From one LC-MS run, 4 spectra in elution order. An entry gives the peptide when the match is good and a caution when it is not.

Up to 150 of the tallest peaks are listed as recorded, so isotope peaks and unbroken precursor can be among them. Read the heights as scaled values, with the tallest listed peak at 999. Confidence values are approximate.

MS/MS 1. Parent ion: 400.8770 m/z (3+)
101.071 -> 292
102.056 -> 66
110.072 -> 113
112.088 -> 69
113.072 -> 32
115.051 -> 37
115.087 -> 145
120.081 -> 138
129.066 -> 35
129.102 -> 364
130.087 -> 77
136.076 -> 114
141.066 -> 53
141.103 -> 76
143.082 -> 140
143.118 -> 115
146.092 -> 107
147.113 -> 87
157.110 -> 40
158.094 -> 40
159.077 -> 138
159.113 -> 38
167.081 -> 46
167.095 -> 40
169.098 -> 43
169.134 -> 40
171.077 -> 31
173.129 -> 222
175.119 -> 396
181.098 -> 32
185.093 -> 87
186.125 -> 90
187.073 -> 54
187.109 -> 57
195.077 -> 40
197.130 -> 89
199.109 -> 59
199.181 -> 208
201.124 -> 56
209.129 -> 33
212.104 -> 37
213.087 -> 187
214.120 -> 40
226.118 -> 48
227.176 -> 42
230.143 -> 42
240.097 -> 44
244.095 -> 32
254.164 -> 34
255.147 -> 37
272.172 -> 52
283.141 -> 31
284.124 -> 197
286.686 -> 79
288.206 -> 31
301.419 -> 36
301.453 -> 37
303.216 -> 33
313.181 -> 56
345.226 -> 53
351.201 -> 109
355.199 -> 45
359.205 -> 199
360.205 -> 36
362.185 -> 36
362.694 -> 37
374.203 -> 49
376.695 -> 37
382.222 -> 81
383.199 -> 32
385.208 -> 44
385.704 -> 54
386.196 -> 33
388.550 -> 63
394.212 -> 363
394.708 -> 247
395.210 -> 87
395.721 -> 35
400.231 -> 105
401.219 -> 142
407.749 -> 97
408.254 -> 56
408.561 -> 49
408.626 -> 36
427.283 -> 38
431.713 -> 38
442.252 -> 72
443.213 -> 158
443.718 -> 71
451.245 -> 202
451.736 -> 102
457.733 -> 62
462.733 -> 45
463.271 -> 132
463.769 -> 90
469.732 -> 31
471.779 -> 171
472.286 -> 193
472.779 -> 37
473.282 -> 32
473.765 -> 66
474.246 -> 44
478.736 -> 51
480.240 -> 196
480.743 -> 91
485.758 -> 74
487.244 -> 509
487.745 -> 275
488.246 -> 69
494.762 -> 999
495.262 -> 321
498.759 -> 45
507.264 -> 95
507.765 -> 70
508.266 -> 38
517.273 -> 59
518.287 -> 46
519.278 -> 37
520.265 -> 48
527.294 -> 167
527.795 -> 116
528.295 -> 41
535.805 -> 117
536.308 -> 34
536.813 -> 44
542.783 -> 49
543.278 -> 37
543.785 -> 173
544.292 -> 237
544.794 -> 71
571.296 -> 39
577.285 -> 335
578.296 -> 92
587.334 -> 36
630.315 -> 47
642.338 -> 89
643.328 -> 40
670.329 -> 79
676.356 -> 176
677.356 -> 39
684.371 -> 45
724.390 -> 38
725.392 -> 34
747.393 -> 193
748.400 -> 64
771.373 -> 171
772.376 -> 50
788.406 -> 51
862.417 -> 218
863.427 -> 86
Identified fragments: imm R-NH3 (112.088), a2 (115.087), b2 (143.082), y1-H2O (157.110), y1-NH3 (158.094), y1 (175.119), y6++ (374.203), y7++ (431.713), y8++ (480.240), y8++ M+1 (480.743), y3 (520.265), y4 (577.285), y5 (676.356), y5 M+1 (677.356), y6 (747.393), y6 M+1 (748.400), y7 (862.417), y7 M+1 (863.427)
Match: AAVPDAVGK(cam)C(cam)R [90%]
Calculated monoisotopic mass: 1199.6081 Da | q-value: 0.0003 | Residues whose order the peaks leave open: K9-C10

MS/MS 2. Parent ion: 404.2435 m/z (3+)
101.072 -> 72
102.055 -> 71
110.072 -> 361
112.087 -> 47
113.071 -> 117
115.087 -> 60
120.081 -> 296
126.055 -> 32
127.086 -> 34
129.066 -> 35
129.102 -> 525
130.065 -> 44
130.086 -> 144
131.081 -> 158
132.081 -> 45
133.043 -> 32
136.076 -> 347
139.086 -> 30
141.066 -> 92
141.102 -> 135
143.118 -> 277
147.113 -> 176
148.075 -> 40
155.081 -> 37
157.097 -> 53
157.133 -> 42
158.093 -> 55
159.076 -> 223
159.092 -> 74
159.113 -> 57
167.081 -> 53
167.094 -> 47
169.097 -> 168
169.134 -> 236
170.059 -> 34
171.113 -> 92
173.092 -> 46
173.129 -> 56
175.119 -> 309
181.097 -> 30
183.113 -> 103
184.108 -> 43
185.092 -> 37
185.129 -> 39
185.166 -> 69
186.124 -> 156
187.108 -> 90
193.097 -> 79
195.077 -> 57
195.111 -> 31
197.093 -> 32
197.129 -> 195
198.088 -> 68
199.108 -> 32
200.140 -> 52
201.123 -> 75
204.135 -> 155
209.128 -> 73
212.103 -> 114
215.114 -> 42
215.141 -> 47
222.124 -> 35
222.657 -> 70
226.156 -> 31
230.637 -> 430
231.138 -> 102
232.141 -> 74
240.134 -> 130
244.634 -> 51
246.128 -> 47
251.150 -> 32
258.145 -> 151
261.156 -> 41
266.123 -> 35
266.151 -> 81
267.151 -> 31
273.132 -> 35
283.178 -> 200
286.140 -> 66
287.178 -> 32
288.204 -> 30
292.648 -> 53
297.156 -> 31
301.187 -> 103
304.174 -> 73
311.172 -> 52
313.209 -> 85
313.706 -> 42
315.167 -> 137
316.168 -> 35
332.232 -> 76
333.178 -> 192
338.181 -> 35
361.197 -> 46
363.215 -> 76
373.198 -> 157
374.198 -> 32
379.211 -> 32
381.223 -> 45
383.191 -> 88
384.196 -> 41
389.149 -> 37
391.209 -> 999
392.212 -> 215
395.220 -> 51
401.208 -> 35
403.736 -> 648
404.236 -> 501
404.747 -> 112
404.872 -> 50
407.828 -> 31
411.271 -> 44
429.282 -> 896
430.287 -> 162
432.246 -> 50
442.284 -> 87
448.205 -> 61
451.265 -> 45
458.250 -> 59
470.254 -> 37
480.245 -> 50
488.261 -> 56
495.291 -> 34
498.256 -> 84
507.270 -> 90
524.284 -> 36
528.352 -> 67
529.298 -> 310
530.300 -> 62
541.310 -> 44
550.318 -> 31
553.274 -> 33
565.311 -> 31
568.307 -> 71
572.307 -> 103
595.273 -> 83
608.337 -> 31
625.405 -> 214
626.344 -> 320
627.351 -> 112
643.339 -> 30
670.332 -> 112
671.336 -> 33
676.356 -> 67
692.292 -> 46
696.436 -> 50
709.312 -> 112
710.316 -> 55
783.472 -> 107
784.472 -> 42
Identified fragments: y1-H2O (129.102), y1-NH3 (130.086), a2 (131.081), b2-H2O (141.066), y1 (147.113), b2 (159.076), b3-H2O (198.088), y3++ (215.141), b4-H2O (311.172), y5++ (313.209), y2 (332.232), y3-H2O (411.271), y3 (429.282), y3 M+1 (430.287), y4 (528.352), b7-H2O (568.307), y5 (625.405), y6 (696.436), y7 (783.472), y7 M+1 (784.472)
Match: GTGIVSAPVPK(cam)K [70%]

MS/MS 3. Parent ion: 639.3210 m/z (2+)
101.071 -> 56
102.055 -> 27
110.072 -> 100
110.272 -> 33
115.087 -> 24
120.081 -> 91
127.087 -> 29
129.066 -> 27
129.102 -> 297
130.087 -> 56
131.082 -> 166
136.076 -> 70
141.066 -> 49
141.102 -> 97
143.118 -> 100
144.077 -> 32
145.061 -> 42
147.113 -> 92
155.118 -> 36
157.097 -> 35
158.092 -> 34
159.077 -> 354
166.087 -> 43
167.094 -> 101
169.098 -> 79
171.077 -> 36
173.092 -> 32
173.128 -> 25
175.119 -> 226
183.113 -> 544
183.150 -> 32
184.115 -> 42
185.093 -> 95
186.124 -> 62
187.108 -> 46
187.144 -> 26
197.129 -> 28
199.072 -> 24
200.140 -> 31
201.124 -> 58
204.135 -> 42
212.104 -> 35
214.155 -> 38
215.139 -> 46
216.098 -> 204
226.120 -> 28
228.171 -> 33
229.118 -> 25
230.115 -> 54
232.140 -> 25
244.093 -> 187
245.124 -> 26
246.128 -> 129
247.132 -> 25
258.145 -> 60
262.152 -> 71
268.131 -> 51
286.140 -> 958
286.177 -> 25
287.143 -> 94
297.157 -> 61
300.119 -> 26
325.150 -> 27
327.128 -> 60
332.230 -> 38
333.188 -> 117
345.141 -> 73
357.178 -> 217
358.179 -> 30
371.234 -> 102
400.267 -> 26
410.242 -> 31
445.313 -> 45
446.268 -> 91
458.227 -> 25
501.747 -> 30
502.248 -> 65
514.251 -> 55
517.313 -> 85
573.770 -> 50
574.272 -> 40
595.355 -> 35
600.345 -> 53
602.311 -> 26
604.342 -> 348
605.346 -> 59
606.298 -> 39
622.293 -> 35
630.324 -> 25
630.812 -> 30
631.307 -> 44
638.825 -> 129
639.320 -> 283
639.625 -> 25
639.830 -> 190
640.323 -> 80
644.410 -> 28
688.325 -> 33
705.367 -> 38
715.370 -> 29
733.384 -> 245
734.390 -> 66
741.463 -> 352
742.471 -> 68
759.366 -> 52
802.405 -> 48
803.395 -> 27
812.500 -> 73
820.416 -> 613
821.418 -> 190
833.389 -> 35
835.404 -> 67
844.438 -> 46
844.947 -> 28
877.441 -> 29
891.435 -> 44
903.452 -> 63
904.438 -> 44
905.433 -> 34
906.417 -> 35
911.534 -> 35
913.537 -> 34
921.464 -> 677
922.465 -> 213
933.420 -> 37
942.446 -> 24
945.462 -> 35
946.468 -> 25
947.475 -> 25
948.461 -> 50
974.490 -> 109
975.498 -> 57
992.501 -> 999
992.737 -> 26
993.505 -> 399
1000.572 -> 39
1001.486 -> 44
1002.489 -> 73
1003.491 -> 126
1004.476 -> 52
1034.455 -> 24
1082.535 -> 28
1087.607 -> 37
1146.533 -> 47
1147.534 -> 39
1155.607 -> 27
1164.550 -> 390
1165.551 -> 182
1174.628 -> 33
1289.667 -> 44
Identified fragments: imm E (102.055), internal SA-CO (131.082), internal SA-H2O (141.066), y1-NH3 (158.092), internal SA (159.077), internal AT (173.092), y1 (175.119), internal D(cam)A-CO (216.098), internal D(cam)A (244.093), y2-NH3 (245.124), a2 (258.145), y2 (262.152), b2-H2O (268.131), b2 (286.140), b2 M+1 (287.143), internal D(cam)AT-H2O (327.128), y3 (333.188), internal D(cam)AT (345.141), b3 (357.178), b3 M+1 (358.179), y4 (446.268), b4 (458.227), y5 (517.313), y11-H2O++ (573.770), y11-H2O++ M+1 (574.272), y6 (604.342), y6 M+1 (605.346), precursor-NH3++ (630.812), precursor++ (639.320), y7-H2O (715.370), y7 (733.384), y7 M+1 (734.390), y8-H2O (802.405), y8-NH3 (803.395), y8 (820.416), y8 M+1 (821.418), y9-H2O (903.452), y9-NH3 (904.438), y9 (921.464), y9 M+1 (922.465), y10-H2O (974.490), y10-H2O M+1 (975.498), y10 (992.501), y10 M+1 (993.505), y11-H2O (1146.533), y11-H2O M+1 (1147.534), y11 (1164.550), y11 M+1 (1165.551)
Match: ID(cam)ATSESALASR [90%]
Calculated monoisotopic mass: 1276.6259 Da | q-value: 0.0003 | Protein's organism: Equus caballus | Residues whose order the peaks leave open: none

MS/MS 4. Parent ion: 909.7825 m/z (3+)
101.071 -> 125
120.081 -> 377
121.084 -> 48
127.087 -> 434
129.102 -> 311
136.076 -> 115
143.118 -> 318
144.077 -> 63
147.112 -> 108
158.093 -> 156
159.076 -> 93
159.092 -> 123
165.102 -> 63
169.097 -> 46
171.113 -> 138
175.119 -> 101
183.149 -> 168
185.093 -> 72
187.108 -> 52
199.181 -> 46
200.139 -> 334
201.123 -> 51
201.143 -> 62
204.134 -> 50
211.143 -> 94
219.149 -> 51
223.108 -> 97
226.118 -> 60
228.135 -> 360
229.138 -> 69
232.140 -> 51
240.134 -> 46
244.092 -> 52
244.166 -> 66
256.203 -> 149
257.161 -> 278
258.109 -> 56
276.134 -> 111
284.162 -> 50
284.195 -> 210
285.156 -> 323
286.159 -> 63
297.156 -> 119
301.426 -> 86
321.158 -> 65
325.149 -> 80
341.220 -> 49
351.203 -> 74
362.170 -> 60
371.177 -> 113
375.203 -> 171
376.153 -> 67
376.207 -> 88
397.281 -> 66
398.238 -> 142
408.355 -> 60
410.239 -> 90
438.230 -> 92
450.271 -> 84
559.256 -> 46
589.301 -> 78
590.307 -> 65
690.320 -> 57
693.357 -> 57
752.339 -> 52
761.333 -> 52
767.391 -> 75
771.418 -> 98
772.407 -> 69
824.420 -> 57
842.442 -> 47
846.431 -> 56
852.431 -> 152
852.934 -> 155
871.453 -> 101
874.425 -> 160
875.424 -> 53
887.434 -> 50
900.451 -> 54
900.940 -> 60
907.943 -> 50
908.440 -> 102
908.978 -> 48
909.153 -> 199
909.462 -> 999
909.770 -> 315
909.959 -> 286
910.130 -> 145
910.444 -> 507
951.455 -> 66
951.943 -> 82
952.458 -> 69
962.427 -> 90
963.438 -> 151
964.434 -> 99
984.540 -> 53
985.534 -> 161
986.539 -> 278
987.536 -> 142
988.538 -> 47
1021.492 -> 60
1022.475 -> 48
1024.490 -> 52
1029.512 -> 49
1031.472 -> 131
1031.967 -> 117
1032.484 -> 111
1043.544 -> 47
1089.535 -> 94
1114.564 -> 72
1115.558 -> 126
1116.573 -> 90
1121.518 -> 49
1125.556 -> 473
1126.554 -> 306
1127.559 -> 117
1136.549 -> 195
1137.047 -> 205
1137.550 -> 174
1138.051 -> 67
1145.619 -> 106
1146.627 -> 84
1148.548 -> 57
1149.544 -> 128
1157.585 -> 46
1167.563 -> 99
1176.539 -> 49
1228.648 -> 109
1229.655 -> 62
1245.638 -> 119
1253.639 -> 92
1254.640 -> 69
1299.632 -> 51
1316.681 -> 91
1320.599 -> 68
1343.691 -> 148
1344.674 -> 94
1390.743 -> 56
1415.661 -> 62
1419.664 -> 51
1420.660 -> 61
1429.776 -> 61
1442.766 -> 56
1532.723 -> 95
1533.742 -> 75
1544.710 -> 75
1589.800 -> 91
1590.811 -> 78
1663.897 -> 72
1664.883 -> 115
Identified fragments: imm F (120.081), imm F M+1 (121.084), y1-H2O (129.102), imm Y (136.076), a2 (143.118), y1 (147.112), imm W (159.092), b2 (171.113), internal GGE (244.092), a3 (256.203), b3 (284.195), internal LGN (285.156), internal LGN M+1 (286.159), b4 (341.220), y3 (351.203), internal PIC(cam) (371.177), internal PDY (376.153), internal LLGN (398.238), b5-NH3 (438.230), y4 (450.271), internal PDYWK (690.320), y7 (693.357), y16++ (907.943), y16++ M+1 (908.440), y17++ (951.455), y18-H2O++ (1022.475), y18++ (1031.472), y18++ M+1 (1031.967), y11 (1125.556), y11 M+1 (1126.554), y11 M+2 (1127.559), y20++ (1136.549), y20++ M+1 (1137.047), y20++ M+2 (1137.550), y20++ M+3 (1138.051), y12 (1253.639), y12 M+1 (1254.640)
Match: GLLGNPIC(cam)SPDYWKPSTFGGEVGFK isolated at M+1 [90%]
Calculated monoisotopic mass: 2725.3210 Da | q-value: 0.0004 | Residues whose order the peaks leave open: G1-L2, P6-I7, P10-W13, P15-F18, G19-E21, G23-F24

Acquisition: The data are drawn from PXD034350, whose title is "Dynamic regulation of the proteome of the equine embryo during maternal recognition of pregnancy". This sample is of Equus caballus origin. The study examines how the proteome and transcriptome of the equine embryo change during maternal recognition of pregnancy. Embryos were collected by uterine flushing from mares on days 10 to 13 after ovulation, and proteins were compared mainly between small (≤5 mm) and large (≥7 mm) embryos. Conditions of this sample: material: embryo (conceptus). The sample was digested using trypsin. The spectra come from Q Exactive HF, and fragmentation was by HCD.